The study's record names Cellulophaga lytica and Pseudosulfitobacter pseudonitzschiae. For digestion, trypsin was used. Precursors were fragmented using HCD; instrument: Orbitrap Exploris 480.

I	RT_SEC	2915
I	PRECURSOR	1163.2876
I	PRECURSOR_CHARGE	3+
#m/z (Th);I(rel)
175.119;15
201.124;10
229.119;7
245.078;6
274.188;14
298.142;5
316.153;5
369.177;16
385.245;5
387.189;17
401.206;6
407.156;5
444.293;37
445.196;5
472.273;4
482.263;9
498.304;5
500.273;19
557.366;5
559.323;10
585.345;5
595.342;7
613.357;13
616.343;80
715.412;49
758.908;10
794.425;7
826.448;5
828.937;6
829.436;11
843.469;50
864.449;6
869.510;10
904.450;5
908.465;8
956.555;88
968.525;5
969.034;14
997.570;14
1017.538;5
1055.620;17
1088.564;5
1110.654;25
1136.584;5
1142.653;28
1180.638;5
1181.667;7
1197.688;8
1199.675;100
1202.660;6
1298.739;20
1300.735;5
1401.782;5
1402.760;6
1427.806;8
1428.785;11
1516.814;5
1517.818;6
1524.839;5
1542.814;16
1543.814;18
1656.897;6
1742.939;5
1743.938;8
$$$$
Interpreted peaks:
  175.119 y(1)
  201.124 a(2)
  229.119 b(2)
  245.078 int. DE
  274.188 y(2)
  298.142 b(3)-H2O
  316.153 b(3)
  369.177 b(4)-H2O
  385.245 int. SAIL
  387.189 b(4)
  407.156 int. SGFD
  444.293 y(4)
  445.196 int. SLDE
  482.263 b(5)-H2O
  498.304 int. LKQQ
  500.273 b(5)
  559.323 y(5)
  595.342 b(6)-H2O
  613.357 b(6)
  616.343 y(6)
  715.412 y(7)
  758.908 b(14)²⁺
  794.425 b(15)²⁺
  826.448 y(8)-NH3
  828.937 b(16)-H2O²⁺
  829.436 b(16)-NH3²⁺
  843.469 y(8)
  864.449 b(17)-H2O²⁺
  869.510 b(8)
  908.465 b(18)-NH3²⁺
  956.555 y(9)
  997.570 b(9)
  1055.620 y(10)
  1110.654 b(10)
  1136.584 b(22)-NH3²⁺
  1142.653 y(11)
  1181.667 y(12)-H2O
  1197.688 b(11)
  1199.675 y(12)
  1298.739 y(13)
  1401.782 b(13)
  1516.814 b(14)
  1517.818 b(14) isotope
  1542.814 y(15)
  1543.814 y(15) isotope
  1742.939 y(17)
  1743.938 y(17) isotope
Possible identities:
1. EVSAILKQQLSGFDASASLDEVGSVLQVGDGIVR (confidence 99%)
Formula: C151H251N41O53
Calculated mass: 3486.8206 Da
Precursor mass error: +5.8 ppm
Matched intensity: 89%
Bonds covered: 26 of 33
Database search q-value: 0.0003
Protein's organism: Cellulophaga lytica
Peptide ends: one end was not made by the enzyme
Order taken from the database: E1-V2, K7-Q8, G12-F13, S16-A17, S18-L19, D20-E21, G31-I32